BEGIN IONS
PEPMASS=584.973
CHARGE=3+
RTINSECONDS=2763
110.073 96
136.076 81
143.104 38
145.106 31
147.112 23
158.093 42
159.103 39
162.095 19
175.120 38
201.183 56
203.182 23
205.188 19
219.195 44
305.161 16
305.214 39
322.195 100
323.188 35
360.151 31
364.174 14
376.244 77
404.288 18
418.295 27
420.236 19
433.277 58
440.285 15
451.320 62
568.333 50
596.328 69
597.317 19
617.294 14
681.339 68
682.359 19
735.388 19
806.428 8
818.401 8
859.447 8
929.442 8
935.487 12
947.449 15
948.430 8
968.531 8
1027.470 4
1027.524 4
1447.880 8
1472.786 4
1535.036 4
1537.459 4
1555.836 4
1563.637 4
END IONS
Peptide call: [+304.2054]-AGYPLEHPFDFR (secure)
Calculated mass: 1751.8938 Da; Matched intensity: 47%; From protein: Sphingosine-1-phosphate lyase 1 (SGPL1, O95470); Taxon: Homo sapiens; Neutral mass: 1751.897 Da; Order not fixed by the main ion series: P4-L5, P8-F11
Ion assignments: [(175.120, "y1 +R"), (681.339, "y5"), (818.401, "y6 +H"), (947.449, "y7 +E"), (376.244, "b1 +[+304.2054]-A"), (433.277, "b2 +G"), (596.328, "b3 +Y"), (158.093, "y1-NH3"), (305.161, "y2-NH3"), (929.442, "y7-H2O"), (568.333, "a3"), (110.073, "H immonium"), (136.076, "Y immonium"), (305.214, "intact tag")]

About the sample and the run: Sample organism: Homo sapiens. Sample conditions: strain: Calu-3; material: cells. For digestion, trypsin was used. MS/MS acquired on TripleTOF 5600.